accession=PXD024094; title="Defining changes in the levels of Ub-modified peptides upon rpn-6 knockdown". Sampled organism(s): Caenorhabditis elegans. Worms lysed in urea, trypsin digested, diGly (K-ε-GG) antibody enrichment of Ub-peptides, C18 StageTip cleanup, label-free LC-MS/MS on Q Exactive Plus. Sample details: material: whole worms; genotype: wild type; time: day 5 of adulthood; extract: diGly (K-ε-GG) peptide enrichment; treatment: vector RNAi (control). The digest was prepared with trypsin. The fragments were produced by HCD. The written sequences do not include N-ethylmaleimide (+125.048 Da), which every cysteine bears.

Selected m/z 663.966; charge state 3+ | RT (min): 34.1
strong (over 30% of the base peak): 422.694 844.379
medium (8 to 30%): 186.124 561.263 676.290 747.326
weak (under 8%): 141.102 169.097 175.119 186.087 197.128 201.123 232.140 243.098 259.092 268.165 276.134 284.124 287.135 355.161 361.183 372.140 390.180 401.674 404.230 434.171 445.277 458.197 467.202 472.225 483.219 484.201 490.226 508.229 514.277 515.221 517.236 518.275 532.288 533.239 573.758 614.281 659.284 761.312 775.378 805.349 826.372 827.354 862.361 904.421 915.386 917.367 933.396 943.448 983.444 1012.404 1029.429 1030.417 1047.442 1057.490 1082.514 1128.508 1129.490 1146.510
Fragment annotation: 175.119 is y1 +R, 232.140 is y2 +G, 361.183 is y3 +E, 490.226 is y4 +E, 561.263 is y5 +A, 676.290 is y6 +D, 747.326 is y7 +A, 844.379 is y8 +P, 422.694 is y8++, 943.448 is y9 +V, 472.225 is y9++, 1057.490 is y10 +N, 243.098 is b2 +(ac)-AE, 372.140 is b3 +E, 614.281 is b4 +K(gg), 761.312 is b5 +M(ox), 862.361 is b6 +T, 933.396 is b7 +A, 467.202 is b7++, 1047.442 is b8 +N, 1146.510 is b9 +V, 573.758 is b9++, 826.372 is y8-H2O, 827.354 is y8-NH3, 915.386 is b7-H2O, 458.197 is b7-H2O++, 983.444 is b8-CH4SO, 1029.429 is b8-H2O, 1030.417 is b8-NH3, 515.221 is b8-H2O++, 1082.514 is b9-CH4SO, 1129.490 is b9-NH3, 141.102 is internal PA-CO, 169.097 is internal PA, 186.087 is internal AN, 197.128 is internal VP, 259.092 is internal EE, 268.165 is internal VPA, 284.124 is internal PAD, 287.135 is internal TAN, 355.161 is internal PADA, 390.180 is internal K(gg)M(ox), 434.171 is internal M(ox)TAN, 484.201 is internal PADAE
Hits:
#1 (ac)-AEEK(gg)M(ox)TANVPADAEEGR 0.99
PTMs: acetylation on the N-terminus, a diglycine remnant of ubiquitin on K4 and oxidation on M5; Calculated monoisotopic mass: 1988.8745 Da; Bonds covered: 15 of 16; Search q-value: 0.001; From protein: Plasma membrane proteolipid 3 (CELE_T23B3.2, P91491); Protein positions: 2-18; Measured neutral mass: 1988.876 Da; Stretches of unproven order: A1-E2